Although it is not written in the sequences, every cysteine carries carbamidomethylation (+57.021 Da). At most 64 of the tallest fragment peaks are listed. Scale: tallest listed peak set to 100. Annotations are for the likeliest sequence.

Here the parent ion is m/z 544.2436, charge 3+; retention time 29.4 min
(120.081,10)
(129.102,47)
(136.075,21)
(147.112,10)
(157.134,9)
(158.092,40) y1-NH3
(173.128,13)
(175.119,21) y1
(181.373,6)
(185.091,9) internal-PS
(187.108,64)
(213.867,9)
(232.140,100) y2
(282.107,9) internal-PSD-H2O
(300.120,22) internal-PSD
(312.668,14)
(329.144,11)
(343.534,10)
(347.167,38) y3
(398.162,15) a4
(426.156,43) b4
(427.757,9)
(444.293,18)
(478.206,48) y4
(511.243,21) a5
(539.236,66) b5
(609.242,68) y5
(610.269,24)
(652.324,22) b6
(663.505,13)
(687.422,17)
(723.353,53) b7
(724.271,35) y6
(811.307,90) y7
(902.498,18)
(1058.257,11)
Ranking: {"AGCHIIAPSDMMDGR": "99%"}
Molecular formula: C65H107N21O22S3
Precursor error: +1.7 ppm
Explained intensity: 68%
Observed mass: 1629.709 Da
Order taken from the database: A1-H4

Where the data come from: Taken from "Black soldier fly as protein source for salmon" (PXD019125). Sampled organism(s): Salmo salar. Recorded for this sample: material: skin mucus; time: 7 weeks of feeding. The enzyme used for digestion was trypsin. Recorded with HCD fragmentation (instrument: Q Exactive).